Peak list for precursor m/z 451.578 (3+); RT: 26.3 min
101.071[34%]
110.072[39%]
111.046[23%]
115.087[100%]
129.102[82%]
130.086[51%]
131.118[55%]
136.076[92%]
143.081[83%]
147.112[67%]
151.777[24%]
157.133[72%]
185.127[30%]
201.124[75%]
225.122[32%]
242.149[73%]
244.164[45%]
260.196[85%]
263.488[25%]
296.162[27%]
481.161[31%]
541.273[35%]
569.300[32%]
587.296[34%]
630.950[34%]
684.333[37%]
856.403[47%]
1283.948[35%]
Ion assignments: y1 +K at 147.11, y2 +I at 260.20, y5 +GHD at 569.30, y6 +D at 684.33, y8 +AT at 856.40, b2 +AA at 143.08, y1-18 at 129.10, y1-17 at 130.09, a2 at 115.09, immonium Q at 101.07, immonium H at 110.07
Possible sequences:
- AALQLATDGHDIK (confidence 0.99)
Theoretical neutral mass: 1351.7096 Da
Explained intensity: 47%
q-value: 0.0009
From protein: protein disulfide-isomerase (LOC103513227, A0A3Q0J1D0)
Organism: Diaphorina citri
Measured neutral mass: 1351.712 Da
Residues the ladder does not order: L3-L5, A6-T7, G9-D11

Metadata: Sample organism: Diaphorina citri. Proteolysis: trypsin. The instrument in this experiment was Q Exactive.